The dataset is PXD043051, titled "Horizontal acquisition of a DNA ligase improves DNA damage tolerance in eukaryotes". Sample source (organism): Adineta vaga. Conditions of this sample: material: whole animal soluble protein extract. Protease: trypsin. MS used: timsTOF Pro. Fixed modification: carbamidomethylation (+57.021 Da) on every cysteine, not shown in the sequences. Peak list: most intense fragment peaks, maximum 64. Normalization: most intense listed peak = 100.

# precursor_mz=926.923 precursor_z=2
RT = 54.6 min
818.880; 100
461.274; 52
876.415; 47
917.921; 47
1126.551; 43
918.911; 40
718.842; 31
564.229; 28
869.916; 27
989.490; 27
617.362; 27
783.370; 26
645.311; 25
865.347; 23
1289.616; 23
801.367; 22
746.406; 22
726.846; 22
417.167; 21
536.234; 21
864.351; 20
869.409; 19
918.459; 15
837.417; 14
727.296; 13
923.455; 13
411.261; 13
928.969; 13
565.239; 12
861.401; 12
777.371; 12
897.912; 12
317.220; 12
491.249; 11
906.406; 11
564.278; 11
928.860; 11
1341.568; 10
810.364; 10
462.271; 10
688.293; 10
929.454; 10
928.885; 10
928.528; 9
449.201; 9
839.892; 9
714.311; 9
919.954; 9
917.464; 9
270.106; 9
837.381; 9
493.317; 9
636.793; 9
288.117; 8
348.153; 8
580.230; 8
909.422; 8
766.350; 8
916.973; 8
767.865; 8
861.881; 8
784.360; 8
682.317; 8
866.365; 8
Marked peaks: 317.220 y3, 461.274 y5, 617.362 y7, 746.406 y8, 989.490 y10, 1126.551 y11, 1289.616 y12, 645.311 y12^2+, 718.842 y13^2+, 783.370 y14^2+, 818.880 y15^2+, 869.409 y16^2+, 288.117 b3, 417.167 b4, 564.229 b5, 727.296 b6, 864.351 b7, 636.793 y12-17^2+, 810.364 y15-17^2+, 270.106 b3-18, 536.234 a5, 917.921 p-18^2+, 348.153 int(AEF), 449.201 int(TAEF), 869.916 y16^2+ iso1
Possible peptides:
1. DTAEFYHNEEGVGSGLK - near certain, 99%
Molecular formula: C80H117N21O30 | Monoisotopic mass: 1851.8275 Da | Matched intensity: 56% | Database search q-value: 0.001 | Order not fixed by the main ion series: N8-E9, G11-V12, G13-S14, G15-K17